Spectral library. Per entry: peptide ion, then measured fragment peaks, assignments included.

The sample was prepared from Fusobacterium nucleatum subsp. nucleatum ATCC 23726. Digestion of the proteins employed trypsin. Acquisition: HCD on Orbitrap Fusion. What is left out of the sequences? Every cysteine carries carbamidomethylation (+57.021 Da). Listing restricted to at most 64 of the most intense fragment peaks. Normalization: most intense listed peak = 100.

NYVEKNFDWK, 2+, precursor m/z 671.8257
129.10 100 y1-H2O
130.09 13 y1-NH3
136.08 34 immonium Y
147.11 22 y1
158.09 13
159.09 23 immonium W
169.10 12
169.13 18
173.44 56
175.12 37
183.11 18
186.09 19
197.13 11
201.12 52
228.13 11
229.12 28
233.09 12
240.14 12
250.12 88 a2
278.11 25 b2
303.18 11
333.19 43 y2
377.18 15 b3
417.23 17
448.21 11 y3
456.25 12
478.20 22
505.25 13
506.22 10 b4
523.22 30
565.31 29
586.33 11
595.29 11 y4
630.34 13
646.34 12
654.87 14
659.38 11
709.33 16 y5
733.37 12
752.93 13
753.42 15
772.44 18
773.43 29
802.39 23
803.37 17
810.38 12
837.41 12
838.43 12
859.41 12
909.48 15
910.49 24
915.46 10
916.47 10
923.47 36
924.45 15
966.47 22 y7
967.48 19
1065.54 18 y8
1134.60 12
1135.57 15
1151.66 12
1152.64 13
1307.71 10
1308.74 13
Estimated confidence: high

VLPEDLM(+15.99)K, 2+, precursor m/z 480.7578
110.07 6
120.08 7
129.10 23 y1-H2O
130.09 16 y1-NH3
136.08 12
147.11 14 y1
157.10 7
171.11 4
173.43 8
173.46 6
175.11 13
185.09 4
185.17 100 a2
187.14 4
199.11 15 internal-PE-CO
203.10 4
213.16 20 b2
227.10 11 internal-PE
230.15 6 y2-CH4SO
261.13 3 internal-LM(+15.99)
276.14 3 y2-H2O
294.15 18 y2
333.68 6
334.17 3
342.13 35 internal-PED
342.68 34 y6-CH4SO^2+
358.16 3 internal-EDL
365.67 3 y6-H2O^2+
374.68 62 y6^2+
378.74 8
407.23 11 y3
427.22 10
450.21 3
455.22 20 internal-LPED
458.26 16 y4-CH4SO
459.26 4
473.31 3
485.29 3
497.28 4
510.26 4
522.26 19 y4
525.81 3
538.25 12
556.26 5
569.29 6
572.38 3
575.83 3
576.33 7
587.30 18 y5-CH4SO
602.25 6 internal-PEDLM(+15.99)
618.84 3
619.34 9
619.85 25
620.31 7
633.29 5 y5-H2O
651.30 21 y5
659.41 12
666.36 3
668.38 4
684.36 63 y6-CH4SO
730.34 3 y6-H2O
748.36 45 y6
756.46 7
757.42 6
Estimated confidence: high

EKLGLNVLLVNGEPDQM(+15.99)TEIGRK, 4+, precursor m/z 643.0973
172.07 13
173.44 15
185.16 14 internal-VL-CO
199.18 8
213.09 8
213.16 8 internal-VL
214.12 14 internal-NV
227.17 7 internal-LL
240.13 8 b2-H2O
271.14 8 internal-VNG
284.09 9
301.11 26 internal-NGE
327.20 9 internal-LNV
341.15 9 internal-PDQ
355.16 8
360.24 23 y3
377.73 7 b7^2+
384.22 8 internal-GLNV
473.32 15 y4
481.25 9
489.76 9 y8^2+
497.31 11
523.32 7 b5-H2O
563.80 36 y10-CH4SO^2+
586.79 11 y10-H2O^2+
595.80 100 y10^2+
602.36 9 y5
610.39 8
620.34 9
637.37 11 b6-H2O
638.36 9 b6-NH3
651.32 7 y11-H2O^2+
655.38 23 b6
656.83 7 y12-CH4SO^2+
688.83 24 y12^2+
703.41 17 y6
713.85 12 y13-CH4SO^2+
714.36 12 y13-CH4SO^2+ isotope
719.40 12
736.44 28 b7-H2O
737.40 22
737.85 9
738.38 7
745.86 39 y13^2+
754.45 47 b7
755.44 21
763.38 8 y14-CH4SO^2+
786.43 11
786.88 8 y14-NH3^2+
787.40 9
795.39 22 y14^2+
832.48 8
849.52 16 b8-H2O
850.49 21
851.93 13 y15^2+
852.44 18
867.53 29 b8
914.51 12 y8-CH4SO
962.60 8 b9-H2O
978.51 15 y8
980.60 23 b9
1093.53 8 y9
1126.60 39 y10-CH4SO
1190.59 56 y10
Estimated confidence: high

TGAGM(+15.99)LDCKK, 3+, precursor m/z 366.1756
113.07 24
124.04 27
129.07 39
129.10 100 y1-H2O
130.09 29 y1-NH3
131.08 32 a2
133.04 14 immonium C(cam)
141.07 30 b2-H2O
147.11 40 y1
159.08 31 b2
169.13 9
173.44 12
175.12 17
183.11 11
186.09 33 internal-GAG
188.04 18
200.14 8
201.12 8
205.06 23
212.10 8 b3-H2O
218.12 6 y3^2+
226.16 5
229.12 9
241.13 10
244.17 12
254.15 7
257.20 8 y2-H2O
269.12 12 b4-H2O
271.12 18
272.11 19
275.21 26 y2
276.07 16
286.15 6
287.14 8 b4
289.13 40
307.14 9
332.18 8 y5^2+
333.13 6
337.17 6
348.17 9
369.18 10
373.70 21
374.20 12
376.17 6
389.15 15 internal-LDC
402.21 33 y7-CH4SO^2+
404.16 8
417.23 6 y3-H2O
418.21 7 y3-NH3
434.20 12 y7^2+
435.24 62 y3
437.73 10
440.21 6
466.24 6
497.23 6
502.27 32
533.25 9 y4-NH3
550.27 57 y4
617.30 16
663.35 56 y5
673.34 6
746.38 12 y6-CH4SO
803.40 26 y7-CH4SO
867.40 7 y7
Estimated confidence: high

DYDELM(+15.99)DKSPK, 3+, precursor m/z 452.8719
129.10 56 y1-H2O
130.09 19 y1-NH3
136.08 58 immonium Y
146.06 5
147.11 26 y1
173.43 13
175.12 4
180.11 4
181.06 6
188.07 4
191.08 8
197.13 6
199.07 4
206.08 9
215.14 7
217.08 20 internal-DE-CO
226.16 8 y2-H2O
233.09 10
235.12 7
244.17 21 y2
245.08 26 internal-DE
251.10 100 a2
254.13 8
268.13 11
279.10 6 b2
303.66 7
327.15 8
331.20 14 y3
341.20 4
358.16 4 internal-DEL
361.18 16 y6^2+
375.17 7
385.73 5
386.73 3
391.17 4 internal-M(+15.99)DK
398.19 11
409.69 8
414.20 3
417.73 11 y7^2+
441.25 7
443.72 3
450.24 5
459.29 9 y4
473.24 6 y8-H2O^2+
478.20 10
482.23 4
507.25 5
507.76 9 y9-CH4SO^2+
527.28 4
535.25 13
539.76 7 y9^2+
540.25 4
574.32 10 y5
595.31 5
603.41 4
631.39 7
657.36 15 y6-CH4SO
721.36 13 y6
759.48 4
760.49 4
765.38 6
770.44 9 y7-CH4SO
789.41 4
834.44 6 y7
Estimated confidence: high

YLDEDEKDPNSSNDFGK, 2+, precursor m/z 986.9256
158.52 5
173.43 33
173.50 5
195.12 6
204.13 34 y2
216.20 5
240.13 7
245.08 23 internal-DE
249.16 69 a2
277.15 25 b2
342.09 7
351.21 33 y3
355.16 6
360.11 15 internal-DED
373.17 8
392.18 23 b3
466.23 13 y4
473.18 10
489.15 10 internal-DEDE
580.28 12 y5
599.23 11
602.24 7
615.23 14
617.24 10
636.25 13 b5
667.30 13 y6
732.27 17
754.35 14 y7
841.32 7
849.36 11
858.40 8
947.42 10 y9-H2O
948.41 22 y9-NH3
965.44 100 y9
990.41 14 b8-H2O
1008.41 30 b8
1022.12 7
1063.47 8
1080.46 34 y10
1208.56 12 y11
1337.65 10
Estimated confidence: high